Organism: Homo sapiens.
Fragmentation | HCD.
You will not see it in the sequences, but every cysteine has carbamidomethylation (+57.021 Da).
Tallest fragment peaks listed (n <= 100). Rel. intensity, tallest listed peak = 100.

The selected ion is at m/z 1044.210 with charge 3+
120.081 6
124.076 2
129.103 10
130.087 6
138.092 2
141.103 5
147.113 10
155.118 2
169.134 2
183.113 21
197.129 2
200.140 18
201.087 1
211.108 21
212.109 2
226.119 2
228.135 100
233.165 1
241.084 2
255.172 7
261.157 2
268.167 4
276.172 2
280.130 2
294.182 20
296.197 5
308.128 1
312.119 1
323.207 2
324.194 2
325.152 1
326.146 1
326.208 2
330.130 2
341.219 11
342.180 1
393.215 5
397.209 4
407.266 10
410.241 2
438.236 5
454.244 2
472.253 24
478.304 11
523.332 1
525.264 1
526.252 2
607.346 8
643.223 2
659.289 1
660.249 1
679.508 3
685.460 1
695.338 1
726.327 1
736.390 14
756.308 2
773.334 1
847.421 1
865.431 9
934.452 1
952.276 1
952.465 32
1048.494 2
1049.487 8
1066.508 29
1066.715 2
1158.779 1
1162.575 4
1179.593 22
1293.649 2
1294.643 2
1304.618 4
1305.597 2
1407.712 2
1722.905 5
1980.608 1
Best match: [Carbamyl]-SIPCVLGRNGVSDVVKINLNSEEEALFK
Probability: 90%
Chemical formula: C135H224N38O45S | Taxon: Homo sapiens | Measured neutral mass: 3129.608 Da
Annotation: y1 +K = 147.113, y2 +F = 294.182, y3 +L = 407.266, y4 +A = 478.304, y5 +E = 607.346, y6 +E = 736.390, y7 +E = 865.431, y8 +S = 952.465, y9 +N = 1066.508, y10 +L = 1179.593, y1-18 = 129.103, y1-17 = 130.087, y2-18 = 276.172, y7-18 = 847.421, y8-18 = 934.452, y9-18 = 1048.494, y9-17 = 1049.487, y10-17 = 1162.575, b2-18 = 226.119, internal EEA-18 = 312.119, internal EEA = 330.130, internal INL = 341.219, internal NLN = 342.180, imm F = 120.081